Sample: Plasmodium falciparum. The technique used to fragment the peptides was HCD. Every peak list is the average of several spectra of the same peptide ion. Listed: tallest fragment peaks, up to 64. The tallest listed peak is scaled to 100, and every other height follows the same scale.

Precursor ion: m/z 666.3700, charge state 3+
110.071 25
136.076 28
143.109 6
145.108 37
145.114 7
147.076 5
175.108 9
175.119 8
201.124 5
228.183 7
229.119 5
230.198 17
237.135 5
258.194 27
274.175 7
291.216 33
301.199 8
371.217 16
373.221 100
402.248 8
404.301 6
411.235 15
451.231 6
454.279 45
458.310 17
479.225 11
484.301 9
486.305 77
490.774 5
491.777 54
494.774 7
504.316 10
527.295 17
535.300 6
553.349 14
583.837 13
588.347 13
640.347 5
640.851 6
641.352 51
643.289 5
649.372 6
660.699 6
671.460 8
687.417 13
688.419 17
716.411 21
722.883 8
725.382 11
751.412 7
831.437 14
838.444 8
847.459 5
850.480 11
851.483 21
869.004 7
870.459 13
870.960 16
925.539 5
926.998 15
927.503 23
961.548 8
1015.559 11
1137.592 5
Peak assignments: 291.216 = y1 | 454.279 = y2 | 553.349 = y3 | 716.411 = y4 | 831.437 = y5 | 1015.559 = y7 | 870.459 = y12++ | 258.194 = b1 | 491.777 = b6++ | 527.295 = b7++ | 583.837 = b8++ | 641.352 = b9++ | 722.883 = b10++ | 927.503 = y6-NH3 | 230.198 = a1 | 660.699 = precursor-NH3+++ | 201.124 = int LD-CO | 229.119 = int LD | 136.076 = imm Y | 145.108 = cleaved tag | 870.960 = y12++ isotope
Possible identities: {"(itraq4)-ISYK(itraq4)SDALDYVYK(itraq4)": 0.99}
Modified residues: an iTRAQ 4-plex tag on the N-terminus, an iTRAQ 4-plex tag on K4 and an iTRAQ 4-plex tag on K13; Elemental formula: C85[13C]9H145N18[15N]3O26; Matched intensity: 45%; Source protein: DNA/RNA-binding protein ALBA2 (ALBA2, Q8IDN4); Position in protein: 17-29; Organism: Plasmodium falciparum; Residues whose order the peaks leave open: S2-D6